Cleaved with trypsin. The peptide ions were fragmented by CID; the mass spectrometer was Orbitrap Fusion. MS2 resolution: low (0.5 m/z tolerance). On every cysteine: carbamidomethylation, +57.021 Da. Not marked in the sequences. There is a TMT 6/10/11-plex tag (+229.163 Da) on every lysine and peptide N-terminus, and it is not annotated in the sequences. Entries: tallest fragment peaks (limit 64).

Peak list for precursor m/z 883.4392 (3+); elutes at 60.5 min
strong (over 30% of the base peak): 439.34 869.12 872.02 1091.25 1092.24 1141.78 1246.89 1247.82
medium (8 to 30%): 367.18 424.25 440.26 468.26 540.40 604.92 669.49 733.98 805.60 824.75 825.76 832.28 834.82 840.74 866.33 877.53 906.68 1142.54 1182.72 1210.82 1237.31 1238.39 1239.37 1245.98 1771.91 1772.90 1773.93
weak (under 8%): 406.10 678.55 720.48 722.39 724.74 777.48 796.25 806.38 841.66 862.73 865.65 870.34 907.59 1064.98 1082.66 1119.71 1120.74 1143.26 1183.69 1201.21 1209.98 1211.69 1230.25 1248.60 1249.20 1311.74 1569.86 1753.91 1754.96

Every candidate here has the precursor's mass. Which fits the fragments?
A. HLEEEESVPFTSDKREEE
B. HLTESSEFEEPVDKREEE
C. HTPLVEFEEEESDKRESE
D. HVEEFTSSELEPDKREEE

C = HTPLVEFEEEESDKRESE.

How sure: 99%
Fragment annotation: b1 (367.18), y5^2 (439.34), b2 (468.26), y7^2 (540.40), y8^2 (604.92), y9^2 (669.49), b4 (678.55), y10-18^2 (724.74), y10^2 (733.98), b5 (777.48), b16^3 (805.60), b17^3 (834.82), y12^2 (872.02), y5 (877.53), b6 (906.68), b6+i (907.59), b14^2 (1064.98), y16^2 (1091.25), y17^2 (1141.78), b15^2 (1143.26), b8 (1182.72), b8+i (1183.69), b9 (1311.74), b11 (1569.86), b13-18 (1753.91), b13-18+i (1754.96), b13 (1771.91), b13+i (1772.90)